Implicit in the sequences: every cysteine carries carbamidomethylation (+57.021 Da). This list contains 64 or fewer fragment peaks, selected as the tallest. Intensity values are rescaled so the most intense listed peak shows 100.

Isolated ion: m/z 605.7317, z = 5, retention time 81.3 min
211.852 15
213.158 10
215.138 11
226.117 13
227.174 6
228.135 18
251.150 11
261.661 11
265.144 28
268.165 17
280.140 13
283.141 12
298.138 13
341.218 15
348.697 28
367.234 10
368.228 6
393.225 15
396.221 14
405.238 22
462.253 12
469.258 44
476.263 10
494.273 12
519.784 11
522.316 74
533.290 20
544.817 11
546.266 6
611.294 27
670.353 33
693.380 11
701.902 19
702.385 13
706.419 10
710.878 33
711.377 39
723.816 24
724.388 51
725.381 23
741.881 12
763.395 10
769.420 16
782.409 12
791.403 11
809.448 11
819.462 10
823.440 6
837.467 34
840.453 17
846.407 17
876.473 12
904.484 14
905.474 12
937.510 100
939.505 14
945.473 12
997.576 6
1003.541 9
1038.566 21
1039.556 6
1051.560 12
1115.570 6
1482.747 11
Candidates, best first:
1) LLSHCLLVTLAAHLPAEFTPAVHASLDK | 90%
Molecular formula: C138H222N36O38S; Calculated monoisotopic mass: 3023.6266 Da; Precursor error: -1.5 ppm; Share of listed intensity explained: 44%; Bond coverage: 13 of 27; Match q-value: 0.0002; From protein: Hemoglobin subunit alpha (HBA1, P69905); Protein positions: 101-128; Precursor neutral mass: 3023.622 Da
What each peak is: b2 = 227.174 | internal PAV = 268.165 | internal AAH = 280.140 | internal PAE = 298.138 | internal LAAH = 393.225 | y4 = 462.253 | y9++ = 469.258 | internal PAVHA = 476.263 | y10++ = 519.784 | y5 = 533.290 | b5 = 611.294 | y6 = 670.353 | b6 = 724.388 | y14++ = 741.881 | y7 = 769.420 | b7-H2O = 819.462 | y8-NH3 = 823.440 | b7 = 837.467 | y8 = 840.453 | y25+++ = 904.484 | y9 = 937.510 | y10 = 1038.566 | y14 = 1482.747

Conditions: The material is from Homo sapiens. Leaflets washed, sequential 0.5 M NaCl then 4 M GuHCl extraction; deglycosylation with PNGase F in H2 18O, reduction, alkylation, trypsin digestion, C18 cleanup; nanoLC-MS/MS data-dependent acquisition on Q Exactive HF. For digestion, trypsin was used. Acquisition: HCD on Q Exactive HF.